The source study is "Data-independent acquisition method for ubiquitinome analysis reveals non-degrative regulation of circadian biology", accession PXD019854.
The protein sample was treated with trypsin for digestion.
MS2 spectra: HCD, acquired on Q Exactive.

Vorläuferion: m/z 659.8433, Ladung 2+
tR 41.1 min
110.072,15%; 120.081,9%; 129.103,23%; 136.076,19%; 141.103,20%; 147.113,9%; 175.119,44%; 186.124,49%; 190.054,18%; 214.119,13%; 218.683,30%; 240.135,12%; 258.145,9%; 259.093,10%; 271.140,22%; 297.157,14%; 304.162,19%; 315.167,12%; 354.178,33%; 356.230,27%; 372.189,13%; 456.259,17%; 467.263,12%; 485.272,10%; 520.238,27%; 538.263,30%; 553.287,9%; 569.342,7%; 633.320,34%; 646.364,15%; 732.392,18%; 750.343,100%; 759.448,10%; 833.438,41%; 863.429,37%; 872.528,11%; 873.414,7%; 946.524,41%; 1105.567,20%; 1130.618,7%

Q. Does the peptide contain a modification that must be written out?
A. Yes. Modification list: a diglycine remnant of ubiquitin on K3.

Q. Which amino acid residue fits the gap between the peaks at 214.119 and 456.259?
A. Here the gap is 242.140, a match for lysine (K) with a diglycine remnant of ubiquitin with its residue mass of 242.138.

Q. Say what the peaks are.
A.
y1+ +R	175.12
y2+ +E	304.16
y4+ +AY	538.26
y6+ +PD	750.34
y7+ +L	863.43
y8+ +K[+114.0429]	1105.57
y8++	553.29
b2+ +NV	214.12
b3+ +K[+114.0429]	456.26
b4+ +L	569.34
a2+	186.12
internal K[+114.0429]L	356.23
Imm-Y	136.08

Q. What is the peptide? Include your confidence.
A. NVK[+114.0429]LPDAYER (confidence 99%)

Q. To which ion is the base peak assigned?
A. What appears at m/z 750.343 is y6+, namely the last 6 residues (PDAYER), charge 1+.

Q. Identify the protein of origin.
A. Glucose-6-phosphate 1-dehydrogenase (G6PD, P11413), residues 430 to 439.